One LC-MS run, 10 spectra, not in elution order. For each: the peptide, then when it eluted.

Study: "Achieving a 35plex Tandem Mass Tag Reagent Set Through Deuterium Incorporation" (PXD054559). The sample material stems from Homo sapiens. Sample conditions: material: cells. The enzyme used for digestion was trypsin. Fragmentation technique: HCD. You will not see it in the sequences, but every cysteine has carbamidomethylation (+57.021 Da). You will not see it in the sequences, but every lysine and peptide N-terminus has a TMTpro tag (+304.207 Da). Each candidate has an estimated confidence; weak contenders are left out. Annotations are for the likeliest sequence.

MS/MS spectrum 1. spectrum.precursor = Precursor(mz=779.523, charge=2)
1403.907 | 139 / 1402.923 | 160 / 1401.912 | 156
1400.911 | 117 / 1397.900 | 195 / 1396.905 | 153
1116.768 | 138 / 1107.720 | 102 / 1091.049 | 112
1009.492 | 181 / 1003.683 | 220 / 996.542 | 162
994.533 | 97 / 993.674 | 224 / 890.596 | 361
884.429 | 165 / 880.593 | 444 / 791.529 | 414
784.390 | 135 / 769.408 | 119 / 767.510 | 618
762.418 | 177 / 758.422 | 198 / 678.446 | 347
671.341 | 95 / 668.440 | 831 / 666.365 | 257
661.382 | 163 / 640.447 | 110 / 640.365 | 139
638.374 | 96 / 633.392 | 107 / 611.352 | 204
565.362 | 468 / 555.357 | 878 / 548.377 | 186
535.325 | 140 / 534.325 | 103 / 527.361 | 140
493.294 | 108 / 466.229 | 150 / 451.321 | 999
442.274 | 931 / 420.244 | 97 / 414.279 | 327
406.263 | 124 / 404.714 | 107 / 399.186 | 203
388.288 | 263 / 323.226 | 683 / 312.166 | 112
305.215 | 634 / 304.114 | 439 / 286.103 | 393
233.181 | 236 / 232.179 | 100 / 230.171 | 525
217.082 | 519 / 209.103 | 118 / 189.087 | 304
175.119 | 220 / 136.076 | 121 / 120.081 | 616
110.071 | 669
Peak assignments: 451.321 [y1+ +K], 565.362 [y2+ +N], 678.446 [y3+ +I], 791.529 [y4+ +L], 890.596 [y5+ +V], 1003.683 [y6+ +I], 1116.768 [y7+ +L], 442.274 [b1+ +H], 555.357 [b2+ +L], 668.440 [b3+ +I], 767.510 [b4+ +V], 880.593 [b5+ +L], 993.674 [b6+ +I], 1107.720 [b7+ +N], 414.279 [a1+], 527.361 [a2+], 640.447 [a3+], 110.071 [H immonium], 305.215 [whole tag]
Proposed peptide: HLIVLINK (prob. 99%)
Recorded at 58.3 min

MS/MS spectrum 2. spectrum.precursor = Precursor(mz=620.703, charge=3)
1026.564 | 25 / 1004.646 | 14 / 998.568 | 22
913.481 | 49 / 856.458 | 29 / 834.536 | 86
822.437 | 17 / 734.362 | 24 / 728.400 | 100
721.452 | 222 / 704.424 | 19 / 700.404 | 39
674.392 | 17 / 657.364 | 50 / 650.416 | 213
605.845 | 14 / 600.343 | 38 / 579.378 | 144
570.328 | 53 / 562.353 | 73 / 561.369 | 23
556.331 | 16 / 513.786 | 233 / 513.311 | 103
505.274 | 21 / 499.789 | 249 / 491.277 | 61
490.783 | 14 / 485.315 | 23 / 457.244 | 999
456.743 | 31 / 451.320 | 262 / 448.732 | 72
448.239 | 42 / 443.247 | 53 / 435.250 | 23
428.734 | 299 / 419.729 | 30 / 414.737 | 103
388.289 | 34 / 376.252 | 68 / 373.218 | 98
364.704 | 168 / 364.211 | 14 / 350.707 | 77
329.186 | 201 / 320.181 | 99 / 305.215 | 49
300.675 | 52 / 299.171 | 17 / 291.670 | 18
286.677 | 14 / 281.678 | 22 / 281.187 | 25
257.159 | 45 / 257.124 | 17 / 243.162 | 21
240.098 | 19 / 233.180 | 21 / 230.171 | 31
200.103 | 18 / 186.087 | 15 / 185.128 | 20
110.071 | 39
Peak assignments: 451.320 [y1+ +K], 579.378 [y2+ +Q], 650.416 [y3+ +A], 721.452 [y4+ +A], 834.536 [y5+ +L], 1004.646 [y7+ +GL], 376.252 [b1+ +A], 513.311 [b2+ +H], 257.159 [b2++], 600.343 [b3+ +S], 300.675 [b3++], 657.364 [b4+ +G], 329.186 [b4++], 728.400 [b5+ +A], 364.704 [b5++], 856.458 [b6+ +Q], 428.734 [b6++], 913.481 [b7+ +G], 457.244 [b7++], 1026.564 [b8+ +L], 513.786 [b8++], 570.328 [b9++ +L], 605.845 [b10++ +A], 561.369 [y2-H2O+], 562.353 [y2-NH3+], 281.678 [y2-NH3++], 704.424 [y4-NH3+], 291.670 [b3-H2O++], 320.181 [b4-H2O++], 419.729 [b6-H2O++], 448.239 [b7-H2O++], 448.732 [b7-NH3++], 505.274 [b8-NH3++], 485.315 [a2+], 700.404 [a5+], 998.568 [a8+], 185.128 [internal LA], 186.087 [internal QG], 200.103 [internal AQ], 257.124 [internal GAQ], 299.171 [internal QGL], 110.071 [H immonium], 305.215 [whole tag]
Proposed peptide: AHSGAQGLLAAQK (prob. 99%)
Recorded at 29.0 min

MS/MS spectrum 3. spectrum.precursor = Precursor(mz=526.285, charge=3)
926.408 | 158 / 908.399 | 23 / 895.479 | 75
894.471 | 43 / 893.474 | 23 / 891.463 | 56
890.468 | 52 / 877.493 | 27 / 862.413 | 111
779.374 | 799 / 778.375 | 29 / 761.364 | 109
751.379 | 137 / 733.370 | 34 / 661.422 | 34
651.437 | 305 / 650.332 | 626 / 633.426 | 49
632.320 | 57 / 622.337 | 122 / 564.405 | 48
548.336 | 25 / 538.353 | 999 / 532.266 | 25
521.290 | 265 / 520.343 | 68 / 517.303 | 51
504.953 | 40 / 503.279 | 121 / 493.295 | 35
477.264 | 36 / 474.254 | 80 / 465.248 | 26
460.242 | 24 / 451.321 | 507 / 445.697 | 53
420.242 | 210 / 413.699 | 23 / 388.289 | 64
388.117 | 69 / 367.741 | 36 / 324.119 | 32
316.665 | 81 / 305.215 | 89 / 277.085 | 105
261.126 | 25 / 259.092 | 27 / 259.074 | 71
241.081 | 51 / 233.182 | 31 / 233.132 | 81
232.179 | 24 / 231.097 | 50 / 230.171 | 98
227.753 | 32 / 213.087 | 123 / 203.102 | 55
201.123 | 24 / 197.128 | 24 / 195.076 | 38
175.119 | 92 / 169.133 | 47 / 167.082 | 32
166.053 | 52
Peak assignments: 451.321 [y1+ +K], 538.353 [y2+ +S], 651.437 [y3+ +L], 420.242 [b1+ +D], 521.290 [b2+ +T], 650.332 [b3+ +E], 779.374 [b4+ +E], 926.408 [b5+ +M[Oxidation]], 520.343 [y2-H2O+], 633.426 [y3-H2O+], 503.279 [b2-H2O+], 632.320 [b3-H2O+], 761.364 [b4-H2O+], 862.413 [b5-CH4SO+], 908.399 [b5-H2O+], 493.295 [a2+], 622.337 [a3+], 751.379 [a4+], 504.953 [parent-CH4SO+++], 201.123 [internal LS], 203.102 [internal TE-CO], 213.087 [internal TE-H2O], 231.097 [internal TE], 233.132 [internal M[Oxidation]L-CO], 241.081 [internal EE-H2O], 259.074 [internal EM[Oxidation]-H2O], 259.092 [internal EE], 261.126 [internal M[Oxidation]L], 277.085 [internal EM[Oxidation]], 305.215 [whole tag]
Proposed peptide: DTEEM[Oxidation]LSK (prob. 99%)
Recorded at 21.3 min

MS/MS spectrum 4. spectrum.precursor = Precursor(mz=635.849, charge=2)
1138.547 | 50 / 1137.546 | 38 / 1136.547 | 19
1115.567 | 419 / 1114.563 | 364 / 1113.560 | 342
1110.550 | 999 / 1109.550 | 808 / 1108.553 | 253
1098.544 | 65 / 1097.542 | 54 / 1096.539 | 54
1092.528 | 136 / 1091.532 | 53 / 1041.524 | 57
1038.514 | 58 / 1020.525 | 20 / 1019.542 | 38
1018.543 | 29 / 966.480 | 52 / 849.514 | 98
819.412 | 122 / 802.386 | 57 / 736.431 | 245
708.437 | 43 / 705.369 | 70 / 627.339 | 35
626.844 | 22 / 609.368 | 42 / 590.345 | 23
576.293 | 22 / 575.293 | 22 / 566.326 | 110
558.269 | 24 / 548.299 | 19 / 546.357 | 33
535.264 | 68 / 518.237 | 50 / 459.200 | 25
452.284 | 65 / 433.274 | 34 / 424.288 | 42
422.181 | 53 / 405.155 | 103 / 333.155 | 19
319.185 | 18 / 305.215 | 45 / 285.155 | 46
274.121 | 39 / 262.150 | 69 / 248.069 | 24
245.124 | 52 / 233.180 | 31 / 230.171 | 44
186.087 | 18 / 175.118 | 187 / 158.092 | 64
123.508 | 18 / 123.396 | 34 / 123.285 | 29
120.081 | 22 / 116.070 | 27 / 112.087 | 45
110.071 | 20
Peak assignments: 175.118 [y1+ +R], 262.150 [y2+ +S], 422.181 [y3+ +C], 535.264 [y4+ +L], 705.369 [y6+ +AV], 819.412 [y7+ +N], 452.284 [b1+ +F], 566.326 [b2+ +N], 736.431 [b4+ +AV], 849.514 [b5+ +L], 158.092 [y1-NH3+], 245.124 [y2-NH3+], 405.155 [y3-NH3+], 518.237 [y4-NH3+], 802.386 [y7-NH3+], 424.288 [a1+], 609.368 [a3+], 708.437 [a4+], 626.844 [parent-H2O++], 627.339 [parent-NH3++], 285.155 [internal NAV], 112.087 [R-NH3 immonium], 120.081 [F immonium], 305.215 [whole tag]
Proposed peptide: FNAVLCSR (prob. 99%)
Recorded at 42.5 min

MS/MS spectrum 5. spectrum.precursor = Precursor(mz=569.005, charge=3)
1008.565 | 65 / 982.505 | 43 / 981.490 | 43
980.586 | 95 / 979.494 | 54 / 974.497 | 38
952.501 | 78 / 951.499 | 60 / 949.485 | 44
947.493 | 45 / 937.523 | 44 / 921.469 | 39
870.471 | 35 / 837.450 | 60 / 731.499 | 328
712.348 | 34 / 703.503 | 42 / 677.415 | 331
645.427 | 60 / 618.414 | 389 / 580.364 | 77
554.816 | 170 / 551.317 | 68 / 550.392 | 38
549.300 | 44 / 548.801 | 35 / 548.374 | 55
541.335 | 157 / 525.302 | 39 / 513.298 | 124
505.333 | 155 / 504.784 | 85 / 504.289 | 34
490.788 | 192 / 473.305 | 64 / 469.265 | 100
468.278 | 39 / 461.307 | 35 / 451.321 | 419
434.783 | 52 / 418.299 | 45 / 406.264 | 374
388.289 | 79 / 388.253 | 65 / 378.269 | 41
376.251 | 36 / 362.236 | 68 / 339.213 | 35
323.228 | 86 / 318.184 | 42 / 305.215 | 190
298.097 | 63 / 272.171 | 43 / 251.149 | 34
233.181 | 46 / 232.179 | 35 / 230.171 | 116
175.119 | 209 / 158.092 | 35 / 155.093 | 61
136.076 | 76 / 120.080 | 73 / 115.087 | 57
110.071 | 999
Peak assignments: 451.321 [y1+ +K], 580.364 [y2+ +E], 677.415 [y3+ +P], 339.213 [y3++], 837.450 [y4+ +C], 974.497 [y5+ +H], 406.264 [b1+ +T], 505.333 [b2+ +V], 618.414 [b3+ +L], 731.499 [b4+ +I], 434.783 [b5++ +H], 378.269 [a1+], 703.503 [a4+], 251.149 [internal IH], 298.097 [internal HC], 110.071 [H immonium], 305.215 [whole tag]
Proposed peptide: TVLIHCPEK (prob. 99%)
Recorded at 35.0 min

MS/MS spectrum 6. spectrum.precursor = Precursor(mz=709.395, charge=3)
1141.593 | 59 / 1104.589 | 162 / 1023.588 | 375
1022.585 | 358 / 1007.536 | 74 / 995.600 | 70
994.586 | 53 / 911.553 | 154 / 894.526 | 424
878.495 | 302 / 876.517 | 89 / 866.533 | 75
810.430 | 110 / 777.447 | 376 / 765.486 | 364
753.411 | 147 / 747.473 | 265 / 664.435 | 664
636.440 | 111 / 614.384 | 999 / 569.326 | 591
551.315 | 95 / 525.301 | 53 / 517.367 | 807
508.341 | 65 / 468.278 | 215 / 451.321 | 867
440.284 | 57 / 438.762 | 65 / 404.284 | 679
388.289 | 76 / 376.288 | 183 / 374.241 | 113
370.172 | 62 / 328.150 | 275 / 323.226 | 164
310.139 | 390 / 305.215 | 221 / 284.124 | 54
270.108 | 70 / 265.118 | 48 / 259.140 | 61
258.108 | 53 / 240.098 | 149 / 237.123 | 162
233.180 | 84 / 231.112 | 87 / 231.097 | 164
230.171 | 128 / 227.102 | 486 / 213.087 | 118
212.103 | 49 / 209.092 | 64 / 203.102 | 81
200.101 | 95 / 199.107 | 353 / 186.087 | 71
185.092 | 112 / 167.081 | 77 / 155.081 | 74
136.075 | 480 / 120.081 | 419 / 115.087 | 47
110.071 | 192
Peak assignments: 451.321 [y1+ +K], 614.384 [y2+ +Y], 777.447 [y3+ +Y], 878.495 [y4+ +T], 1007.536 [y5+ +E], 1104.589 [y6+ +P], 404.284 [b1+ +V], 517.367 [b2+ +L], 664.435 [b3+ +F], 765.486 [b4+ +T], 894.526 [b5+ +E], 1022.585 [b6+ +Q], 747.473 [b4-H2O+], 876.517 [b5-H2O+], 376.288 [a1+], 636.440 [a3+], 866.533 [a5+], 994.586 [a6+], 199.107 [internal PE-CO], 203.102 [internal TE-CO], 209.092 [internal PE-H2O], 213.087 [internal TE-H2O], 227.102 [internal PE], 231.097 [internal TE], 237.123 [internal TY-CO], 240.098 [internal EQ-H2O], 258.108 [internal EQ], 265.118 [internal TY], 310.139 [internal PET-H2O], 328.150 [internal PET], 120.081 [F immonium], 136.075 [Y immonium], 305.215 [whole tag], 1023.588 [b6+ iso1]
Proposed peptide: VLFTEQPETYYK (prob. 99%)
Recorded at 68.3 min

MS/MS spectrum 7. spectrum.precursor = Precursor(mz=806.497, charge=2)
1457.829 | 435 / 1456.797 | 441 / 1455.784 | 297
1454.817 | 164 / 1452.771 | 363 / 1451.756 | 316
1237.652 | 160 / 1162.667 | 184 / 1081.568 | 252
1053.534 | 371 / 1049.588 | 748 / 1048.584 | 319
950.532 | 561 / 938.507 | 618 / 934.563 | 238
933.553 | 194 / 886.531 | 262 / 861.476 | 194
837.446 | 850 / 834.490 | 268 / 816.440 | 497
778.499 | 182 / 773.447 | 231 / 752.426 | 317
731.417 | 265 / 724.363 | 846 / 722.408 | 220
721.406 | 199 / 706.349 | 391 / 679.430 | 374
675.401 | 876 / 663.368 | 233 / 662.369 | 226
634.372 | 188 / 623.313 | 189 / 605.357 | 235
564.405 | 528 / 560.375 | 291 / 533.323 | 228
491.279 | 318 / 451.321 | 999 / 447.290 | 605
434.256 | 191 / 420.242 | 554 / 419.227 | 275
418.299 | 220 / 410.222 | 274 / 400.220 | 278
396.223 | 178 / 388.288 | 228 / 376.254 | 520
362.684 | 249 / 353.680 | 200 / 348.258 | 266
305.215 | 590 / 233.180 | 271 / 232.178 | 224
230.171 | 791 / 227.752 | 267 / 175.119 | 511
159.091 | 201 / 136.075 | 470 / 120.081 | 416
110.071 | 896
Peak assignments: 451.321 [y1+ +K], 564.405 [y2+ +I], 679.430 [y3+ +D], 778.499 [y4+ +V], 420.242 [b1+ +D], 533.323 [b2+ +L], 634.372 [b3+ +T], 721.406 [b4+ +S], 834.490 [b5+ +I], 933.553 [b6+ +V], 1048.584 [b7+ +D], 305.215 [whole tag]
Proposed peptide: DLTSIVDIK (prob. 99%)
Recorded at 76.1 min

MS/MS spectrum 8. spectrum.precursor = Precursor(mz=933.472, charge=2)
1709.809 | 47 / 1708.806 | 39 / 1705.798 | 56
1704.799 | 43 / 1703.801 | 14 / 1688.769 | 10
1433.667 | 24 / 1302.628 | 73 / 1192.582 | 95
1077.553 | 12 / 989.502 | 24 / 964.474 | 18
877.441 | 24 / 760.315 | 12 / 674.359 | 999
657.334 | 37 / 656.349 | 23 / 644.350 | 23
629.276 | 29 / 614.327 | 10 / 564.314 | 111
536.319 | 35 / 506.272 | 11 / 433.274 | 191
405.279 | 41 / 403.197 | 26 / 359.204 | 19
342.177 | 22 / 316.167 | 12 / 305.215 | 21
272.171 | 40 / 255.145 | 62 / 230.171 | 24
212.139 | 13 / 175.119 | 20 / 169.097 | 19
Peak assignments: 175.119 [y1+ +R], 272.171 [y2+ +P], 359.204 [y3+ +S], 506.272 [y4+ +F], 674.359 [y6+ +PA], 989.502 [y9+ +SLD], 1302.628 [y12+ +PSE], 1433.667 [y13+ +M], 433.274 [b1+ +Q], 564.314 [b2+ +M], 877.441 [b5+ +PSE], 964.474 [b6+ +S], 1077.553 [b7+ +L], 1192.582 [b8+ +D], 255.145 [y2-NH3+], 342.177 [y3-NH3+], 656.349 [y6-H2O+], 657.334 [y6-NH3+], 405.279 [a1+], 536.319 [a2+], 169.097 [internal PA], 316.167 [internal PAF], 403.197 [internal PAFS], 629.276 [internal PSESLD], 305.215 [whole tag]
Proposed peptide: QMPSESLDPAFSPR (prob. 99%)
Recorded at 51.6 min

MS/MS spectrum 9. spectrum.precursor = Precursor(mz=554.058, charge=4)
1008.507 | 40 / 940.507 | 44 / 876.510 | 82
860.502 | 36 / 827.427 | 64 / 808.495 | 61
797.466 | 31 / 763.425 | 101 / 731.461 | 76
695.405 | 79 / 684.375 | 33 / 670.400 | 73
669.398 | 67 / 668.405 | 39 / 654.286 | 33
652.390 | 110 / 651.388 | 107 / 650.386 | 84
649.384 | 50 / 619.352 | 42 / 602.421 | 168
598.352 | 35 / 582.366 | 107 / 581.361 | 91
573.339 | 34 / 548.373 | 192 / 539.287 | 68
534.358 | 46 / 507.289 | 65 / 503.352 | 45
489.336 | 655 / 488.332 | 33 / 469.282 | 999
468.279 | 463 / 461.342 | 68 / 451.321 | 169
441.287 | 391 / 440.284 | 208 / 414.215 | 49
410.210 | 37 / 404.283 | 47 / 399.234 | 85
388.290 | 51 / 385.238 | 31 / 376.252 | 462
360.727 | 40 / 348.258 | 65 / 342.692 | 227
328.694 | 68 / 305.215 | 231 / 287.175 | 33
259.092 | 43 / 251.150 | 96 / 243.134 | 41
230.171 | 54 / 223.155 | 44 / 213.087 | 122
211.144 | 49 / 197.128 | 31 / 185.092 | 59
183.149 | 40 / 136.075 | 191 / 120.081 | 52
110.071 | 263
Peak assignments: 451.321 [y1+ +K], 598.352 [y2+ +M[Oxidation]], 827.427 [y4+ +ND], 414.215 [y4++], 940.507 [y5+ +L], 539.287 [y6++ +H], 376.252 [b1+ +A], 489.336 [b2+ +I], 602.421 [b3+ +I], 731.461 [b4+ +E], 860.502 [b5+ +E], 534.358 [y2-CH4SO+], 649.384 [y3-CH4SO+], 763.425 [y4-CH4SO+], 876.510 [y5-CH4SO+], 507.289 [y6-CH4SO++], 348.258 [a1+], 461.342 [a2+], 110.071 [H immonium], 136.075 [Y immonium], 305.215 [whole tag]
Proposed peptide: AIIEEYLHLNDM[Oxidation]K (prob. 99%)
Recorded at 80.4 min

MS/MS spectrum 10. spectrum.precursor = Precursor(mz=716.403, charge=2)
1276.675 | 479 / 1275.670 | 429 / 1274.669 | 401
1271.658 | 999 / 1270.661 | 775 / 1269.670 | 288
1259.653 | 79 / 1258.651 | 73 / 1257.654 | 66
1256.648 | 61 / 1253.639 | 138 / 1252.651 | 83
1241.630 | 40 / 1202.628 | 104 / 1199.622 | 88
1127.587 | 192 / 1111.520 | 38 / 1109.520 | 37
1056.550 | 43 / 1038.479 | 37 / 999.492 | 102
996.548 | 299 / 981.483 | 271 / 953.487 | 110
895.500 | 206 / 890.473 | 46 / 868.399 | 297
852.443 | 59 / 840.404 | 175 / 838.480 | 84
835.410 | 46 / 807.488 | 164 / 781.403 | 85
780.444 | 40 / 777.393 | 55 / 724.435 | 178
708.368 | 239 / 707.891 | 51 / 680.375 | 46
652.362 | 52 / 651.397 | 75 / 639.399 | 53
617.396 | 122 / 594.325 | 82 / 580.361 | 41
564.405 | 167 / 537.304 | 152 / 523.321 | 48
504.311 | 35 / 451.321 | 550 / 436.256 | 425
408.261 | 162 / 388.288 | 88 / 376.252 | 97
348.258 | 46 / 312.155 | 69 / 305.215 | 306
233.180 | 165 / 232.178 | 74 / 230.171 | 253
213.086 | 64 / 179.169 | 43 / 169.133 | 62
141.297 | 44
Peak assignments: 451.321 [y1+ +K], 564.405 [y2+ +L], 724.435 [y3+ +C], 838.480 [y4+ +N], 895.500 [y5+ +G], 996.548 [y6+ +T], 436.256 [b1+ +M], 537.304 [b2+ +T], 594.325 [b3+ +G], 708.368 [b4+ +N], 868.399 [b5+ +C], 981.483 [b6+ +L], 408.261 [a1+], 680.375 [a4+], 840.404 [a5+], 953.487 [a6+], 707.891 [parent-NH3++], 305.215 [whole tag]
Proposed peptide: MTGNCLK (prob. 98%)
Recorded at 28.9 min